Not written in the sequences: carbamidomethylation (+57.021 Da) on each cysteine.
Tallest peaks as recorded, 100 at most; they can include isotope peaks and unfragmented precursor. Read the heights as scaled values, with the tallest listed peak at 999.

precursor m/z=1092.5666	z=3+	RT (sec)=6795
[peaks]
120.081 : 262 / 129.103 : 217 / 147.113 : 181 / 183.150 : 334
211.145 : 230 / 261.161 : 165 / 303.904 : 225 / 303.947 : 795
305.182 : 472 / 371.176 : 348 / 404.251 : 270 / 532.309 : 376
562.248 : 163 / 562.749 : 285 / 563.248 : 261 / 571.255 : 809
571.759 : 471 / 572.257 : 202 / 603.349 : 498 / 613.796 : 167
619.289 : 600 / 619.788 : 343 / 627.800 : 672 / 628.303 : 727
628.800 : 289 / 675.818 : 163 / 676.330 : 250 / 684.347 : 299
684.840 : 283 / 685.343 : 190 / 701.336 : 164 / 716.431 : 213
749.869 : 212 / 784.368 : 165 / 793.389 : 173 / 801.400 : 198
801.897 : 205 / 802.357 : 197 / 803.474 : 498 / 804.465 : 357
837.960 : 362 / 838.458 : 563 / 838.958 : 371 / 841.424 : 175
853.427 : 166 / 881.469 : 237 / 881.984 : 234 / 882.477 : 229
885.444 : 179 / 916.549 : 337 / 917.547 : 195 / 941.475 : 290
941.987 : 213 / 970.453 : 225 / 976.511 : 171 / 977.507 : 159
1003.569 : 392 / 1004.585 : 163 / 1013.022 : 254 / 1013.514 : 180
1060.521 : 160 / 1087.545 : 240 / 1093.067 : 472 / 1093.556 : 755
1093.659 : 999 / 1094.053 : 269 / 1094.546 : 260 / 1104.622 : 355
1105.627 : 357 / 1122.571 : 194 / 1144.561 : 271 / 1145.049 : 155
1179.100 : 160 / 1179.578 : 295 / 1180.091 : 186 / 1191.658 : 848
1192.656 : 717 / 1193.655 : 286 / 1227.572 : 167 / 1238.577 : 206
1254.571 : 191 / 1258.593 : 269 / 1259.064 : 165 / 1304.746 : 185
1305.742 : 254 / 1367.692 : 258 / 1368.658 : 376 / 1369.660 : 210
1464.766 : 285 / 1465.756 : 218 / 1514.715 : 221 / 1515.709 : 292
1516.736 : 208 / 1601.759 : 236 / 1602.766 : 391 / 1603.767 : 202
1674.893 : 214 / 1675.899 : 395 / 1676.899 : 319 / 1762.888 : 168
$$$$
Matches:
  QLCERDPAGNILFSPICLSTSLSLAQVGTK: very strong, 99%
PTMs: only the fixed ones
Calculated monoisotopic mass: 3274.6690 Da
Bonds covered: 20 of 29
Source protein: Serpin B5 (Serpinb5, P70124)
Residues: 18-47
Fragment matches: 120.081 Imm-F | 129.103 y1-H2O | 147.113 y1 | 183.150 internal PI-CO | 211.145 internal PI | 261.161 internal LF | 305.182 y3 | 371.176 internal PIC | 404.251 y4 | 532.309 y5 | 562.248 b10-H2O 2+ | 562.749 b10-NH3 2+ | 563.248 b10-NH3 2+ M+1 | 571.255 b10 2+ | 571.759 b10 2+ M+1 | 572.257 b10 2+ M+2 | 603.349 y6 | 619.289 b11-NH3 2+ | 619.788 b11-NH3 2+ M+1 | 627.800 b11 2+ | 628.303 b11 2+ M+1 | 628.800 b11 2+ M+2 | 675.818 b12-NH3 2+ | 684.347 b12 2+ | 716.431 y7 | 801.400 b14 2+ | 801.897 b14 2+ M+1 | 802.357 b6 | 803.474 y8 | 837.960 y16 2+ | 838.458 y16 2+ M+1 | 838.958 y16 2+ M+2 | 881.469 y17 2+ | 916.549 y9 | 917.547 y9 M+1 | 970.453 b8 | 1003.569 y10 | 1104.622 y11 | 1105.627 y11 M+1 | 1191.658 y12 | 1192.656 y12 M+1 | 1193.655 y12 M+2 | 1254.571 b11 | 1304.746 y13 | 1305.742 y13 M+1 | 1367.692 b12 | 1464.766 y14 | 1465.756 y14 M+1 | 1514.715 b13 | 1515.709 b13 M+1 | 1601.759 b14 | 1602.766 b14 M+1 | 1603.767 b14 M+2 | 1674.893 y16 | 1675.899 y16 M+1 | 1676.899 y16 M+2

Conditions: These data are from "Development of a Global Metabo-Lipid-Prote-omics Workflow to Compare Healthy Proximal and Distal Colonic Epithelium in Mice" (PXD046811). The sample was prepared from Mus musculus. Sample details: genotype: wild type; health: healthy. Protein cleavage by trypsin. The peptide ions were fragmented by HCD; the mass spectrometer was Q Exactive HF-X.